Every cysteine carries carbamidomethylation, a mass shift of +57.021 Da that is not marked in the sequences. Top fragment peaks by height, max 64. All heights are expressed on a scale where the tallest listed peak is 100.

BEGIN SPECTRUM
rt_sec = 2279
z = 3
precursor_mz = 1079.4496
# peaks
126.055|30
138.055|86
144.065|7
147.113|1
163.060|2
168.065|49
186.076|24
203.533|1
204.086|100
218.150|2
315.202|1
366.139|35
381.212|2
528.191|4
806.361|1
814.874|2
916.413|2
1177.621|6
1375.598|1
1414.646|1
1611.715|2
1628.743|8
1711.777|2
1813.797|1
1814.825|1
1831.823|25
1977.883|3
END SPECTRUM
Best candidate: VDLEDFEN[Glycan:HexNAc4Hex4Fuc1]NTAYAK as its M+1 isotope (confidence 0.90)
Calculated mass: 3234.3233 Da; Intensity explained: 88%; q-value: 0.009; Source protein: Microfibril-associated glycoprotein 4 (MFAP4, P55083); Species: Homo sapiens
Ion assignments: 138.055 oxonium HexNAc fragment; 144.065 oxonium HexNAc fragment; 147.113 y1; 168.065 oxonium HexNAc-2H2O; 186.076 oxonium HexNAc-H2O; 204.086 oxonium HexNAc; 218.150 y2; 366.139 oxonium HexHexNAc; 381.212 y3; 528.191 oxonium Hex2HexNAc; 814.874 Y0++; 916.413 Y1++; 1414.646 y12; 1628.743 Y0; 1831.823 Y1; 1977.883 Y1+Fuc

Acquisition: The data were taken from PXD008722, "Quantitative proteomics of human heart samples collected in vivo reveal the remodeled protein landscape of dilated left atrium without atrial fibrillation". The sample derives from Homo sapiens. The sample: material: right atrium biopsy; clinical group: mitral valve regurgitation; fraction: 6. The protease used was trypsin. Acquired on Q Exactive with HCD.